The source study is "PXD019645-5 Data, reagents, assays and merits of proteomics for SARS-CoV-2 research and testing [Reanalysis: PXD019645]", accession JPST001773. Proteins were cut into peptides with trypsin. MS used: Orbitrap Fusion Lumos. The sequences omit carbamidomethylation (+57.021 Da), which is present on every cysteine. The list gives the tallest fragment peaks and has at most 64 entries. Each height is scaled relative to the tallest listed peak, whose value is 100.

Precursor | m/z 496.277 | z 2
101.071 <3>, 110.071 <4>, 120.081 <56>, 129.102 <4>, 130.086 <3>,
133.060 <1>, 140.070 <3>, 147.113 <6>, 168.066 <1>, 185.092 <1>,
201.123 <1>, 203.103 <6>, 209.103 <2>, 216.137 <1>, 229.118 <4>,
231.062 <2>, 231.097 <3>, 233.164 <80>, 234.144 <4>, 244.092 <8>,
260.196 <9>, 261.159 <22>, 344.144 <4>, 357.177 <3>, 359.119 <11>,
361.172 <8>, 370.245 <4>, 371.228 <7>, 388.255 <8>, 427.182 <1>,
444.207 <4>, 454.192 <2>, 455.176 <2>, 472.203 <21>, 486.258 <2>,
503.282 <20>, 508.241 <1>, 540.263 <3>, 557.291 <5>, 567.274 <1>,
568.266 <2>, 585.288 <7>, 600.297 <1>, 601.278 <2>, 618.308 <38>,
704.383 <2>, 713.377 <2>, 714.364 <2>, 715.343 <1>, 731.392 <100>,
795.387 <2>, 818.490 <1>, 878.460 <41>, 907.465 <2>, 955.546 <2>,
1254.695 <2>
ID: LFLDDQLK (99%)
Chemical formula: C46H74N10O14
Theoretical neutral mass: 990.5386 Da
Bonds covered: 7 of 7
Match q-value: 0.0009
Neutral mass: 990.539 Da
Stretches of unproven order: none
Fragment assignments:
| m/z | ion |
|---|---|
| 731.39 | y6 |
| 233.16 | a2 |
| 120.08 | imm. F |
| 878.46 | y7 |
| 618.31 | y5 |
| 261.16 | b2 |
| 472.20 | LDDQ internal |
| 503.28 | y4 |
| 359.12 | DDQ internal |
| 260.20 | y2 |
| 388.26 | y3 |
| 244.09 | DQ internal |
| 371.23 | y3-17 |
| 147.11 | y1 |
| 129.10 | y1-18 |
| 229.12 | LD internal |
| 370.25 | y3-18 |
| 344.14 | LDD internal |
| 130.09 | y1-17 |
| 357.18 | DQL internal |
| 101.07 | imm. Q |
| 601.28 | y5-17 |
| 231.06 | DD internal |
| 486.26 | y4-17 |
| 714.36 | y6-17 |
| 713.38 | y6-18 |
| 201.12 | LD-28 internal |
| 600.30 | y5-18 |